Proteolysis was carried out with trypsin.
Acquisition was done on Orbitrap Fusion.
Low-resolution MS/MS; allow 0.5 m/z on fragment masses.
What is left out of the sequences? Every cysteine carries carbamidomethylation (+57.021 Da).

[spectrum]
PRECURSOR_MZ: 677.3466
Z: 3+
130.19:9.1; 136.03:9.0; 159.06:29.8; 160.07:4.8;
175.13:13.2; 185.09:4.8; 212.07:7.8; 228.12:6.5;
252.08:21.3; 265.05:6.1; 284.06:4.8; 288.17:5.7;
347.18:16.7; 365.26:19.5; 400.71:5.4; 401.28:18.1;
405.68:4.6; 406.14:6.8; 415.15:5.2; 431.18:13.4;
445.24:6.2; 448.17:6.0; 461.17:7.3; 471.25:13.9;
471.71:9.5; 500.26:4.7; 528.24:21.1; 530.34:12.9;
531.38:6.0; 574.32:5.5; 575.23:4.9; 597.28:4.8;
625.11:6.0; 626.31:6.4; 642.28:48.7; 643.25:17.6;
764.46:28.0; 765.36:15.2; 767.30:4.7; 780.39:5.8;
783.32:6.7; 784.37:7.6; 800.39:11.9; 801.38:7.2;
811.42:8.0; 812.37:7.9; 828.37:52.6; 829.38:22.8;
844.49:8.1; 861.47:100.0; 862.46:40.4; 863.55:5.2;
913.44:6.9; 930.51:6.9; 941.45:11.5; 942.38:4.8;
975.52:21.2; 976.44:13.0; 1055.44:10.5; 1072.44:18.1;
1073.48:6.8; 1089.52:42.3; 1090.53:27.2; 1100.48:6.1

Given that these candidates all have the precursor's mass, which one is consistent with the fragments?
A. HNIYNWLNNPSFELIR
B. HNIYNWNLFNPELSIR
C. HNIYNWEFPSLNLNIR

(A)
Looking at matched b and y ions, we get 19 for A, 13 for B and 11 for C.

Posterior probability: 99%
Peak annotations: {"y(7)": 861.47, "b(6)": 828.37, "b(5)": 642.28, "y(9)": 1089.52, "y(7) M+1": 862.46, "Imm-W": 159.06, "y(6)": 764.46, "y(9) M+1": 1090.53, "b(6) M+1": 829.38, "b(2)": 252.08, "y(8)": 975.52, "b(4) or b(8)^2+": 528.24, "b(3)": 365.26, "y(3)": 401.28, "b(5) M+1": 643.25, "b(3)-H2O": 347.18, "y(6) M+1": 765.36, "b(7)^2+": 471.25, "y(7)^2+": 431.18, "y(1)": 175.13, "y(8) M+1": 976.44, "y(4)": 530.34, "a(6)": 800.39, "b(7)": 941.45, "b(8)": 1055.44, "Imm-Y": 136.03, "y(7)-NH3": 844.49, "b(6)-NH3": 811.42, "a(7)": 913.44, "y(4) M+1": 531.38, "y(2)": 288.17, "b(7) M+1": 942.38, "a(4)": 500.26}